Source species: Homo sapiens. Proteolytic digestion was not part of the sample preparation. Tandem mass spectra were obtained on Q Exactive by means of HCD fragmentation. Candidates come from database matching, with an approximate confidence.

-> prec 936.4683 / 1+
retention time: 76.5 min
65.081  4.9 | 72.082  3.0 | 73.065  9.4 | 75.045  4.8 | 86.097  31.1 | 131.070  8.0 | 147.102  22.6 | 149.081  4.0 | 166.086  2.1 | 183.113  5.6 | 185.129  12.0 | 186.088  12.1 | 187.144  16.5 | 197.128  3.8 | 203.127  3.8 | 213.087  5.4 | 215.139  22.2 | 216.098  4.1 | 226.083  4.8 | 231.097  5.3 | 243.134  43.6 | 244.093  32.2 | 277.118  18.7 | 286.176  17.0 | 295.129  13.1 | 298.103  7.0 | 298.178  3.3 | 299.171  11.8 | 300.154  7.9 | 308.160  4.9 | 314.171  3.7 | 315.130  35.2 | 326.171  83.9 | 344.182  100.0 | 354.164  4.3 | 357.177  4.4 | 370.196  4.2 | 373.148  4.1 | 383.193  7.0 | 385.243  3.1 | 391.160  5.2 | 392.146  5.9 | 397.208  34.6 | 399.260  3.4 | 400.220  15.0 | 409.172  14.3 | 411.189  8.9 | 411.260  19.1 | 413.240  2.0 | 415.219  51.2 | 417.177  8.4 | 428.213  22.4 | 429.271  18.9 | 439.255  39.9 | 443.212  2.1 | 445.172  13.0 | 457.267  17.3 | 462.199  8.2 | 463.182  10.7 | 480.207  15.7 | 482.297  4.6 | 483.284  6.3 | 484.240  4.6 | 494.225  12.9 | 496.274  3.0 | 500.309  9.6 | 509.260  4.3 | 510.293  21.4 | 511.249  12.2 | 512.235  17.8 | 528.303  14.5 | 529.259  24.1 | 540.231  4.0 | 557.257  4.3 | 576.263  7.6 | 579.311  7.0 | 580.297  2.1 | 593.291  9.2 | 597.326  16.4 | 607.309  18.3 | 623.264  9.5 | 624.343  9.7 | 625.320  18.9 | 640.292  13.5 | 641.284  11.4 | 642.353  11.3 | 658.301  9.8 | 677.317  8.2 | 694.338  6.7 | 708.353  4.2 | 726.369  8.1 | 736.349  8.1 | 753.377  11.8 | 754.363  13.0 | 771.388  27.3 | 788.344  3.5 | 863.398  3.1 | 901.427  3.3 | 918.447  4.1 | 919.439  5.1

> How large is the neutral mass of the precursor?
Mass (neutral) 935.461 Da, computed as (m/z − 1.00728) × 1.

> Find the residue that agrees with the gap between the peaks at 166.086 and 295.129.
The separation is 129.043, consistent with glutamate (E) at residue mass 129.043.

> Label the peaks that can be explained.
| m/z | ion |
|---|---|
| 86.097 | imm. L/I |
| 166.086 | y1 |
| 215.139 | a2 |
| 243.134 | b2 |
| 277.118 | y2-H2O |
| 286.176 | int. TIA |
| 295.129 | y2 |
| 299.171 | int. IAN |
| 315.130 | int. ANE |
| 344.182 | b3 |
| 391.160 | y3-H2O |
| 400.220 | int. TIAN |
| 409.172 | y3 |
| 415.219 | int. ETIA |
| 428.213 | int. IANE |
| 429.271 | a4 |
| 439.255 | b4-H2O |
| 457.267 | b4 |
| 462.199 | y4-H2O |
| 463.182 | y4-NH3 |
| 480.207 | y4 |
| 500.309 | a5 |
| 510.293 | b5-H2O |
| 528.303 | b5 |
| 576.263 | y5-NH3 |
| 593.291 | y5 |
| 625.320 | b6-NH3 |
| 677.317 | y6-NH3 |
| 694.338 | y6 |
| 753.377 | b7-H2O |
| 754.363 | b7-NH3 |
| 771.388 | b7 |
| 919.439 | prec-NH3 |

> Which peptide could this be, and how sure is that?
IETIANEF
Confidence: very high, 99%
Alternative assignments: none close

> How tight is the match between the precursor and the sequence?
Error +1.1 ppm vs. calculated m/z 936.4673.

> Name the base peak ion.
At m/z 344.182 the ion is b3, which denotes the first 3 residues (IET), charge 1+.

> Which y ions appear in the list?
y1, y2, y3, y4, y5 and y6.

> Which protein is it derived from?
Heat shock protein 105 kDa (HSPH1, Q92598), residues 23 to 30.